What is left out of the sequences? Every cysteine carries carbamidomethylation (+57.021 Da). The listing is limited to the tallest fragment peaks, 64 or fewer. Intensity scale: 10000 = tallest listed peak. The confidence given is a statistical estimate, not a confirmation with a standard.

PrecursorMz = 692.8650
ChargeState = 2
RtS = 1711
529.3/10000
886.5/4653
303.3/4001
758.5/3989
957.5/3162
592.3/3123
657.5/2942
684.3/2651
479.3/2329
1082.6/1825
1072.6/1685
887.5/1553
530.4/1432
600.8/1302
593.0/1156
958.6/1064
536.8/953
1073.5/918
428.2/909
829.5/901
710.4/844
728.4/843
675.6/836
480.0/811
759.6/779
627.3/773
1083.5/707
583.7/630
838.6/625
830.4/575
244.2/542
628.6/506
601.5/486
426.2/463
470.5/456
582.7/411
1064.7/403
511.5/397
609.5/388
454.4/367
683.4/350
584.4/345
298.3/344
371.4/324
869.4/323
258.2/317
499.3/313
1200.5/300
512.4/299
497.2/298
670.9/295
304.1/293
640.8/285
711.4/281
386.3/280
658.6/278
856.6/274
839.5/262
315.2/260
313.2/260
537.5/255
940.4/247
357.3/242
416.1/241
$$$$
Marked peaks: 303.3 y2, 529.3 y4, 758.5 y6, 829.5 y7, 886.5 y8, 957.5 y9, 479.3 y9++, 1072.6 y10, 536.8 y10++, 1200.5 y11, 600.8 y11++, 313.2 b3, 428.2 b4, 499.3 b5, 627.3 b7, 728.4 b8, 1082.6 b11, 869.4 y8-NH3, 710.4 b8-H2O, 838.6 b9-H2O, 1064.7 b11-H2O, 657.5 y5 or y12++, 530.4 y4 isotope, 759.6 y6 isotope, 830.4 y7 isotope, 887.5 y8 isotope, 958.6 y9 isotope, 1073.5 y10 isotope, 1083.5 b11 isotope
Best hit: ALQDAGATKPEQR
Confidence: almost certain
Modified residues: none
Elemental formula: C57H97N19O21
Calculated mass: 1383.7106 Da
Backbone bonds with an ion: 9 of 12
Protein: dITP/XTP pyrophosphatase (rdgB, A0A8I2GQC7)
Position in protein: 113-125
Order not shown by the fragments: A1-L2, P10-E11, Q12-R13

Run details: Conditions of this sample: material: root nodule bacteroids. The digest was prepared with trypsin. Acquired on LTQ Orbitrap with CID. Fragment tolerance: 0.5 m/z.